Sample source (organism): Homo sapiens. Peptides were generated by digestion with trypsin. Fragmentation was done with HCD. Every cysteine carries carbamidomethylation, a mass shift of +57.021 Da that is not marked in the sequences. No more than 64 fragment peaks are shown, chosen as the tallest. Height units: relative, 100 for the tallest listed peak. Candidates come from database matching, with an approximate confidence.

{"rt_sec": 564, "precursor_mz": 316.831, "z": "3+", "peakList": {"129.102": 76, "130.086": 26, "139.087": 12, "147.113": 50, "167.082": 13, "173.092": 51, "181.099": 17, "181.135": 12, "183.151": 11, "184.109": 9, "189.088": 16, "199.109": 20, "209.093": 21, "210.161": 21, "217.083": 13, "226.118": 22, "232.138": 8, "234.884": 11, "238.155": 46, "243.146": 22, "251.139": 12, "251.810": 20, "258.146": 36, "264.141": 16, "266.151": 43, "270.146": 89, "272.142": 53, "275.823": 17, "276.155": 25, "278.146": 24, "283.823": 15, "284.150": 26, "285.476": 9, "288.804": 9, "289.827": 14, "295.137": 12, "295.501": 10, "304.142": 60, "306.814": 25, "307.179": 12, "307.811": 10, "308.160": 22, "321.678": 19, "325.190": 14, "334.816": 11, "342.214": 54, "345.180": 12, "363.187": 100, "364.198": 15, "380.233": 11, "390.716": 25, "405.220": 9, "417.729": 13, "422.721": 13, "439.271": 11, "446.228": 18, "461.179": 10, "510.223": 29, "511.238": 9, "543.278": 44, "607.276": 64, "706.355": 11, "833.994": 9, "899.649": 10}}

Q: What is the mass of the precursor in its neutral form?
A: From (m/z − 1.00728) × 3 we get 947.471 Da.

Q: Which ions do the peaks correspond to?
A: 147.113 y(1) +K, 276.155 y(2) +E, 363.187 y(3) +S, 510.223 y(4) +M[Oxidation], 607.276 y(5) +P, 304.142 y(5)^2, 243.146 b(2) +NK, 342.214 b(3) +V, 439.271 b(4) +P, 129.102 y(1)-H2O, 130.086 y(1)-NH3, 258.146 y(2)-H2O, 345.180 y(3)-H2O, 173.092 y(3)-H2O^2, 446.228 y(4)-CH4SO, 543.278 y(5)-CH4SO, 272.142 y(5)-CH4SO^2, 295.137 y(5)-H2O^2, 226.118 b(2)-NH3, 325.190 b(3)-NH3, 295.501 parent-CH4SO^3

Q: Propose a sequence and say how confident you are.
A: NKVPM[Oxidation]SEK
Certainty: firm
Competing matches: none found

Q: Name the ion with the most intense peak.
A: At m/z 363.187: y(3), corresponding to the last 3 residues (SEK), charge 1+.